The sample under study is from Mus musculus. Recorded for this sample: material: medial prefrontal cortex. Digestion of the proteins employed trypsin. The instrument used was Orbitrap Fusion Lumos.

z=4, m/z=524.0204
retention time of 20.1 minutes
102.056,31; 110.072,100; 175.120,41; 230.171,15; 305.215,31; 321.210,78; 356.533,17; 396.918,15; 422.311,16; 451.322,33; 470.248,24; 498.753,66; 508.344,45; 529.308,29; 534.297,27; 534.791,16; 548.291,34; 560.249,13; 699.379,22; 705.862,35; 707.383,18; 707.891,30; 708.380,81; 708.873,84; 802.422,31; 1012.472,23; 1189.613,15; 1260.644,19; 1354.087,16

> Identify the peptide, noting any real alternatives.
[TMTpro]-IC[Carbamidomethyl]SHHGVC[Carbamidomethyl]SNEGK[TMTpro] 99%

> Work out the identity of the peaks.
102.056: Imm-E
110.072: Imm-H
305.215: cleaved tag
451.322: y1
470.248: b5(2+)
498.753: b6(2+)
508.344: y2
548.291: b7(2+)
802.422: b4

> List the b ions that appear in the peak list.
b4, b5, b6 and b7.

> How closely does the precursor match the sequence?
The calculated m/z is 524.0183, so the error is +4.1 ppm.

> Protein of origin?
Disintegrin and metalloproteinase domain-containing protein 11 (Adam11, Q9R1V4), residues 689 to 701.